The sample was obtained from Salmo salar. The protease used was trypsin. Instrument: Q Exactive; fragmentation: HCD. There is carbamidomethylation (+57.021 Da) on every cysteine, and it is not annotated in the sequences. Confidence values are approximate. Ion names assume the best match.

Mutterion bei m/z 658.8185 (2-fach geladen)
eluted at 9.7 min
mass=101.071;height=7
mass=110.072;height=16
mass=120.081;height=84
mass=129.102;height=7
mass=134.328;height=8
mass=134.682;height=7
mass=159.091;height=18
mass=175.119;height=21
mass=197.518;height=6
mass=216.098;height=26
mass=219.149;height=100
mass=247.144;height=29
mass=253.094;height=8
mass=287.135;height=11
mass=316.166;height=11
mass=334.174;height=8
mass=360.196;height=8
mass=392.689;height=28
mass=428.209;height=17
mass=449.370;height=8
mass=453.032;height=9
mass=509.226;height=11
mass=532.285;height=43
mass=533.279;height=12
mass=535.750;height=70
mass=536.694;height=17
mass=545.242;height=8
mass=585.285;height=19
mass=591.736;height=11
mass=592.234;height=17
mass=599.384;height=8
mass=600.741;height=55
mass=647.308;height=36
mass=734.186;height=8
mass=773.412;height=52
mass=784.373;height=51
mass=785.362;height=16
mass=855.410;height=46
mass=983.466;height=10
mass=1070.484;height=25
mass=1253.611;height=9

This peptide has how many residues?
12 amino acid residues.

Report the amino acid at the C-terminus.
Residue: arginine (R).

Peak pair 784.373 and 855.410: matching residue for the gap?
That is a gap of 71.037, so it matches alanine (A) (residue mass 71.037).

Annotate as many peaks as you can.
  175.119 y1
  360.196 y3
  532.285 y5
  647.308 y6
  784.373 y7
  392.689 y7²⁺
  855.410 y8
  428.209 y8²⁺
  983.466 y9
  1070.484 y10
  535.750 y10²⁺
  585.285 y11²⁺
  247.144 b2
  334.174 b3
  533.279 b5
  785.362 b7
  316.166 b3-H2O
  219.149 a2
  216.098 internal SQ
  253.094 internal HD
  287.135 internal SQA
  101.071 Q immonium
  110.072 H immonium
  120.081 F immonium

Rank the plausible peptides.
FVSQAHDTAGQR [confident]

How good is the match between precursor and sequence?
We calculate m/z 658.8207, so the error is -3.4 ppm.

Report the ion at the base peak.
The peak at m/z 219.149 is a2: the first 2 residues (FV), charge 1+, minus CO.

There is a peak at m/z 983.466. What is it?
Peak m/z 983.466 -> y9: the last 9 residues (QAHDTAGQR), charge 1+.

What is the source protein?
Apolipoprotein Eb (LOC106605689, A0A1S3RXT3), residues 230 to 241.